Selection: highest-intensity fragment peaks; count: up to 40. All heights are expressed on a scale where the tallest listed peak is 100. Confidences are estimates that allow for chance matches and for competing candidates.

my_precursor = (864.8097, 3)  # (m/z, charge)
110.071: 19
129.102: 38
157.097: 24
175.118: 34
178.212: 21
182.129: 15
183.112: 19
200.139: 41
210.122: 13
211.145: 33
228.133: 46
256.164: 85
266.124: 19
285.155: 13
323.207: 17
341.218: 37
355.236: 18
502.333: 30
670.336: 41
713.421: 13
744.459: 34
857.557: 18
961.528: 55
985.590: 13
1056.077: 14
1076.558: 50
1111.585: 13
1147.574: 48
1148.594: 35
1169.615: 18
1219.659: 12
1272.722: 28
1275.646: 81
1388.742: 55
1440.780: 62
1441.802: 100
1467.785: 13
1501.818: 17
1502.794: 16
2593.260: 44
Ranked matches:
1. GVVVQGLSFHQPASAEQLLEILTR (0.90)
Mods: none
Elemental formula: C116H190N32O35
Monoisotopic mass: 2591.4071 Da
Precursor error: +0.1 ppm
Bond coverage: 10 of 23
Measured neutral mass: 2591.407 Da
Matched peaks: imm. H at 110.071, a2 at 129.102, b2 at 157.097, y1 at 175.118, b3 at 256.164, int(VQG) at 285.155, b4 at 355.236, y4 at 502.333, y6 at 744.459, y7 at 857.557, y17-H2O(2+) at 961.528, y8 at 985.590, y11 at 1272.722, y13 at 1440.780

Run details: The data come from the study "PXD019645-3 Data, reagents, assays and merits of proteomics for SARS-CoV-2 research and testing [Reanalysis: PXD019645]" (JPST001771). Conditions of this sample: material: cells. The proteins had been digested by trypsin. Data acquired on Orbitrap Fusion Lumos.